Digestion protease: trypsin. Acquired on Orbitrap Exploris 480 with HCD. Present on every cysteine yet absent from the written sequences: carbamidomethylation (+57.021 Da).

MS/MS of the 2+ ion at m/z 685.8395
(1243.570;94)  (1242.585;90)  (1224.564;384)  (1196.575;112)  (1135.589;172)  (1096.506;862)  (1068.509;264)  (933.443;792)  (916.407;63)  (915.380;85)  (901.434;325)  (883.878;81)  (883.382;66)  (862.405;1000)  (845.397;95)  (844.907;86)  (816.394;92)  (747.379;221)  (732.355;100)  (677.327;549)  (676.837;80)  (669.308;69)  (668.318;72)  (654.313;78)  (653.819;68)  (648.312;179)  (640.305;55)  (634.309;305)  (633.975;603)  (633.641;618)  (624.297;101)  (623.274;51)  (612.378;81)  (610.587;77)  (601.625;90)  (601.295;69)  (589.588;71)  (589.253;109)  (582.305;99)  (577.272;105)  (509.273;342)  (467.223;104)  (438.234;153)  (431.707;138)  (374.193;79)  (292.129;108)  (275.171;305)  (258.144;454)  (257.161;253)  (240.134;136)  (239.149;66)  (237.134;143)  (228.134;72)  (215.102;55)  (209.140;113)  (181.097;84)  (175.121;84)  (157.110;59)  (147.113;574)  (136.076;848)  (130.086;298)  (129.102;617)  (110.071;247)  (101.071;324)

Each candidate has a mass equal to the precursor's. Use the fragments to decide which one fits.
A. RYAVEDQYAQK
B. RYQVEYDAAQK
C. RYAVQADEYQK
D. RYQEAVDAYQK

RYQEAVDAYQK, listed as D. The counts of b and y ions that match are 7 for A, 4 for B, 7 for C and 15 for D.

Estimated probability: 99%
Marked peaks:
862.405  b7
1096.506  b9
136.076  imm(Y)
933.443  b8
129.102  y1-H2O
147.113  y1
677.327  prec-NH3(2+)
258.144  y2-NH3
1224.564  b10
509.273  y4
101.071  imm(Q)
275.171  y2
130.086  y1-NH3
1068.509  a9
257.161  y2-H2O
747.379  b6
648.312  b5
438.234  y3
431.707  b7(2+)
1196.575  a10
292.129  internal YQ
577.272  b4
467.223  b8(2+)
624.297  y5
676.837  prec-H2O(2+)
374.193  b6(2+)
916.407  b8-NH3
215.102  internal VD